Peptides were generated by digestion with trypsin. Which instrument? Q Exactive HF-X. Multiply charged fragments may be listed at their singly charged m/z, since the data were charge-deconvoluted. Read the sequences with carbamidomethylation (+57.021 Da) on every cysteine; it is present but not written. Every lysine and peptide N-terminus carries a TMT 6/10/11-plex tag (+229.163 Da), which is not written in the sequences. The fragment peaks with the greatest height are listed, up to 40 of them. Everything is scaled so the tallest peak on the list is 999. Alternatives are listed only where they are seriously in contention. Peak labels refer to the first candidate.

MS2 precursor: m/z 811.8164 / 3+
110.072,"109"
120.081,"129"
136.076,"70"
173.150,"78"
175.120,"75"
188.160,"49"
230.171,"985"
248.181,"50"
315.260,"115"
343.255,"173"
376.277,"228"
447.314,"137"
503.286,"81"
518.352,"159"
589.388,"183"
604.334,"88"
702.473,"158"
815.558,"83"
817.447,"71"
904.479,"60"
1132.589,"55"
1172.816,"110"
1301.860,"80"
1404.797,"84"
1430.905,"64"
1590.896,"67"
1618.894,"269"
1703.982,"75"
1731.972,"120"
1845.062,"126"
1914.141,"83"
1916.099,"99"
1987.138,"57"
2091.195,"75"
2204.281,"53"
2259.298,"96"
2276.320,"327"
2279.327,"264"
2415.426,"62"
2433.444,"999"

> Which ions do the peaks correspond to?
376.277 y(1) +K; 447.314 y(2) +A; 518.352 y(3) +A; 589.388 y(4) +A; 702.473 y(5) +L; 815.558 y(6) +I; 1172.816 y(7) +K; 1301.860 y(8) +E; 1430.905 y(9) +E; 2091.195 y(15); 343.255 b(1) +L; 503.286 b(2) +C; 604.334 b(3) +T; 817.447 b(5) +VN; 904.479 b(6) +S; 1132.589 b(8) +VE; 1618.894 b(10) +EK; 1731.972 b(11) +I; 1845.062 b(12) +L; 1916.099 b(13) +A; 1987.138 b(14) +A; 1914.141 y(14)-NH3; 315.260 a(1); 1590.896 a(10); 1703.982 a(11); 2433.444 prec; 230.171 intact tag

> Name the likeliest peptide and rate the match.
LCTVNSVEEKILAAAK - very high, 99%

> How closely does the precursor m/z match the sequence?
The m/z calculates to 811.8166, so the error is -0.3 ppm.

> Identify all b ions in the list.
b1, b2, b3, b5, b6, b8, b10, b11, b12, b13 and b14.

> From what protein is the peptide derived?
SWI/SNF-related matrix-associated actin-dependent regulator of chromatin subfamily A member 2 (SMARCA2, P51531), residues 1174 to 1189 (shared; other genes: 1).